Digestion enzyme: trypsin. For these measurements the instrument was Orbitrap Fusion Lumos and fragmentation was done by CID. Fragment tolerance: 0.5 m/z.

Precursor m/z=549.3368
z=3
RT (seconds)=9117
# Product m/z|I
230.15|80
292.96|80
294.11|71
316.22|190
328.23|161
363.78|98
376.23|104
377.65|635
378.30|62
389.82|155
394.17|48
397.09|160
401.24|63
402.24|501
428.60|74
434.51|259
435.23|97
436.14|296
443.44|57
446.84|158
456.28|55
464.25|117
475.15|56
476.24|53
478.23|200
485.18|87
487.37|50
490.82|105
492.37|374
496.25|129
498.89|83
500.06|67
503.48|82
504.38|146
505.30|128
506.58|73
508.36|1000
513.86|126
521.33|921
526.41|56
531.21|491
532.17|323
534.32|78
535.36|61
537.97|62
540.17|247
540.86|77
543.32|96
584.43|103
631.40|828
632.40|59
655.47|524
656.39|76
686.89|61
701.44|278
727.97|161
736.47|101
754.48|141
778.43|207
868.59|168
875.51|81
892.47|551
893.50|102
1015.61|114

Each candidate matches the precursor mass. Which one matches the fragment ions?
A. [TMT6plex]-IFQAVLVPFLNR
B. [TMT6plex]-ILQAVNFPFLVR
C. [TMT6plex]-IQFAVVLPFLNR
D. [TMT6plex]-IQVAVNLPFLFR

[TMT6plex]-ILQAVNFPFLVR (B).

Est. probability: 99%
Assignments: 316.22 (y5(2+)) | 389.82 (y6(2+)) | 435.23 (b6(2+)) | 446.84 (y7(2+)) | 456.28 (b2) | 496.25 (y8(2+)) | 508.36 (b7(2+)) | 534.32 (y4) | 543.32 (precursor-H2O(3+)) | 584.43 (b3) | 631.40 (y5) | 632.40 (y5 M+1) | 655.47 (b4) | 656.39 (b4 M+1) | 686.89 (b10(2+)) | 736.47 (b11(2+) or b5-H2O) | 754.48 (b5) | 778.43 (y6) | 868.59 (b6) | 875.51 (y7-NH3) | 892.47 (y7) | 893.50 (y7 M+1) | 1015.61 (b7)